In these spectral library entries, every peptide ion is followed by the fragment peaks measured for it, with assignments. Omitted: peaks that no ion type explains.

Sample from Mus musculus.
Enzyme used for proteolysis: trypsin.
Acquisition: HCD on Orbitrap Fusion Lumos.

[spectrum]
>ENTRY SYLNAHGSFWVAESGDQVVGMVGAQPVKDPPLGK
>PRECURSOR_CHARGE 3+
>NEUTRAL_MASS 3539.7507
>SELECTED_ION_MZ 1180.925
pk 129.10 57 (y1-H2O)
pk 159.09 38 (imm W)
pk 204.13 53 (y2)
pk 223.11 50 (a2)
pk 388.15 54 (internal SGDQ)
pk 414.27 100 (y4)
pk 440.25 88 (internal PVKD)
pk 511.33 1000 (y5)
pk 626.34 67 (y6)
pk 658.33 66 (b12-H2O²⁺)
pk 686.33 70 (b6)
pk 743.35 44 (b7)
pk 747.41 38 (y15²⁺)
pk 830.38 74 (b8)
pk 925.42 45 (b17²⁺)
pk 950.56 216 (y9)
pk 959.45 43 (b9-H2O)
pk 977.44 115 (b9)
pk 1061.59 53 (y10-NH3)
pk 1163.53 171 (b10)
pk 1206.68 175 (y12)
pk 1262.59 261 (b11)
pk 1305.75 74 (y13)
pk 1333.63 130 (b12)
pk 1436.81 38 (y14)
pk 1462.66 136 (b13)
pk 1493.81 157 (y15)
pk 1592.86 86 (y16)
pk 1721.75 72 (b16)
pk 1849.81 49 (b17)
Match probability: 99%

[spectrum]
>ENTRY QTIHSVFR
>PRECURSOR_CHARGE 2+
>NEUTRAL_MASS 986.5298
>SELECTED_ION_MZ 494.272
pk 120.08 64 (imm F)
pk 158.09 43 (y1-NH3)
pk 175.12 239 (y1)
pk 202.12 72 (a2)
pk 212.10 270 (b2-H2O)
pk 213.09 33 (b2-NH3)
pk 223.16 41 (internal IH-CO)
pk 225.10 88 (internal HS)
pk 230.11 98 (b2)
pk 251.15 74 (internal IH)
pk 305.16 132 (y2-NH3)
pk 314.17 180 (y5-H2O²⁺)
pk 322.19 100 (y2)
pk 323.18 491 (y5²⁺)
pk 324.17 35 (internal HSV)
pk 325.19 91 (b3-H2O)
pk 338.18 27 (internal IHS)
pk 370.71 25 (y6-H2O²⁺)
pk 379.72 53 (y6²⁺)
pk 421.25 164 (y3)
pk 430.24 30 (y7²⁺)
pk 462.25 23 (b4-H2O)
pk 463.23 94 (b4-NH3)
pk 471.23 33 (internal HSVF)
pk 485.27 354 (parent-H2O²⁺)
pk 485.76 279 (parent-NH3²⁺)
pk 490.28 38 (y4-H2O)
pk 491.26 32 (y4-NH3)
pk 508.29 1000 (y4)
pk 549.28 22 (b5-H2O)
pk 550.26 45 (b5-NH3)
pk 627.34 68 (y5-H2O)
pk 628.32 81 (y5-NH3)
pk 645.34 946 (y5)
pk 649.33 21 (b6-NH3)
pk 741.40 22 (y6-NH3)
pk 758.43 487 (y6)
pk 841.46 31 (y7-H2O)
pk 859.47 122 (y7)
Match probability: 99%

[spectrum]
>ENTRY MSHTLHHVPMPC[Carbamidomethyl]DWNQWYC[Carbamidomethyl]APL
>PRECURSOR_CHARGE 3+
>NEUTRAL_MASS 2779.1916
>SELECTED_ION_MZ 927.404
pk 136.07 99 (imm Y)
pk 159.09 207 (imm W)
pk 169.10 41 (internal AP)
pk 229.15 1000 (y2)
pk 300.19 66 (y3)
pk 373.12 113 (internal PC[Carbamidomethyl]D)
pk 429.19 45 (a4)
pk 457.19 44 (b4)
pk 552.27 47 (b5-H2O)
pk 570.28 59 (b5)
pk 673.24 56 (internal PC[Carbamidomethyl]DWN)
pk 679.34 51 (a6)
pk 707.33 120 (b6)
pk 772.34 123 (b13²⁺)
pk 816.40 73 (a7)
pk 844.39 223 (b7)
pk 922.40 96 (b15²⁺)
pk 925.45 54 (b8-H2O)
pk 943.46 431 (b8)
pk 977.92 39 (b16-NH3²⁺)
pk 986.43 180 (b16²⁺)
pk 1079.46 38 (b17²⁺)
pk 1171.55 196 (b10)
pk 1543.65 57 (b13)
Match probability: 99%

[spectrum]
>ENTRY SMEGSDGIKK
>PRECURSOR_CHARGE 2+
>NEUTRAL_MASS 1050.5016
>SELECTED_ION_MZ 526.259
pk 129.10 300 (y1-H2O)
pk 130.09 66 (y1-NH3)
pk 147.11 176 (y1)
pk 191.08 971 (a2)
pk 219.08 311 (b2)
pk 233.09 30 (internal ME-CO)
pk 257.20 50 (y2-H2O)
pk 261.09 48 (internal ME)
pk 275.21 266 (y2)
pk 317.11 50 (internal GSDG)
pk 348.13 32 (b3)
pk 408.22 149 (y8-H2O²⁺)
pk 417.22 33 (y8²⁺)
pk 445.31 226 (y4)
pk 482.74 65 (y9²⁺)
pk 560.34 57 (y5)
pk 647.37 86 (y6)
pk 686.38 45 (y7-H2O)
pk 704.39 625 (y7)
pk 815.43 329 (y8-H2O)
pk 833.44 1000 (y8)
pk 964.47 46 (y9)
Match probability: 99%